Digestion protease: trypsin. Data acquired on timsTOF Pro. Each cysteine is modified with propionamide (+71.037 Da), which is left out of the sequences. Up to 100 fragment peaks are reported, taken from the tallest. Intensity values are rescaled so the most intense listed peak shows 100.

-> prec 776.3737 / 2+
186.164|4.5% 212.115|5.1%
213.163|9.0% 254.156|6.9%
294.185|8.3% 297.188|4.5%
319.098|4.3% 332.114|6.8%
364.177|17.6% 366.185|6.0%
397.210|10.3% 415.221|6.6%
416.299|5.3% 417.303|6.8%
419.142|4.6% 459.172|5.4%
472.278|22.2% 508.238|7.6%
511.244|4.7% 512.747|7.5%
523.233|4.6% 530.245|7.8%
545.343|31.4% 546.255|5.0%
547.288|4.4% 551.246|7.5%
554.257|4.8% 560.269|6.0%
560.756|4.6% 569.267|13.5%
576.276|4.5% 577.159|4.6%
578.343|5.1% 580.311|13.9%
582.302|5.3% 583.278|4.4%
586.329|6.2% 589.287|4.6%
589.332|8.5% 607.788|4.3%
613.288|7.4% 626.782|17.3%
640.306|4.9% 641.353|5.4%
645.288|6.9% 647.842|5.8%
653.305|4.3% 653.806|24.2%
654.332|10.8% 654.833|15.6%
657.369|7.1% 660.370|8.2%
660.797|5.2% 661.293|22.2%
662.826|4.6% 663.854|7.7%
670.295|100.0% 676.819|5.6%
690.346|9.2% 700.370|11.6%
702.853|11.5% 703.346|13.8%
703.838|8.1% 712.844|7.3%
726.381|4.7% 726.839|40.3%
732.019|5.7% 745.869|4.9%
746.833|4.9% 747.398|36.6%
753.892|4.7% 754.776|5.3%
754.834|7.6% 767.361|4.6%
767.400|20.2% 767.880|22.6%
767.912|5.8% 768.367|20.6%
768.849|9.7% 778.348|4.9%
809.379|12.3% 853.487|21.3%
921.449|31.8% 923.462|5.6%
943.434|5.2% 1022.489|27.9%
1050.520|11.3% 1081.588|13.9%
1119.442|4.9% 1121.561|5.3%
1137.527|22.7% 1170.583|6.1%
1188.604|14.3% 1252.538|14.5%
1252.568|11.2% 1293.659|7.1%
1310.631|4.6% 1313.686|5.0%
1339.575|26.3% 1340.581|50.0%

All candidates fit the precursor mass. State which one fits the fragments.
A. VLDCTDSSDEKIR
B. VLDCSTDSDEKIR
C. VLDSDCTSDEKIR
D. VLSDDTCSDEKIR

D. In terms of matched b and y ions, the counts are 9 for A, 9 for B, 13 for C and 16 for D.

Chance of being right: 0.99
What each peak is:
m/z 416.299: y_3
m/z 545.343: y_4
m/z 660.370: y_5
m/z 747.398: y_6
m/z 921.449: y_7
m/z 1022.489: y_8
m/z 1137.527: y_9
m/z 569.267: y_9++
m/z 1252.538: y_10
m/z 626.782: y_10++
m/z 1339.575: y_11
m/z 670.295: y_11++
m/z 726.839: y_12++
m/z 213.163: b_2
m/z 415.221: b_4
m/z 530.245: b_5
m/z 560.269: y_9-H2O++
m/z 560.756: y_9-NH3++
m/z 661.293: y_11-H2O++
m/z 397.210: b_4-H2O
m/z 613.288: b_6-H2O
m/z 767.361: prec-H2O++
m/z 419.142: int. SDDT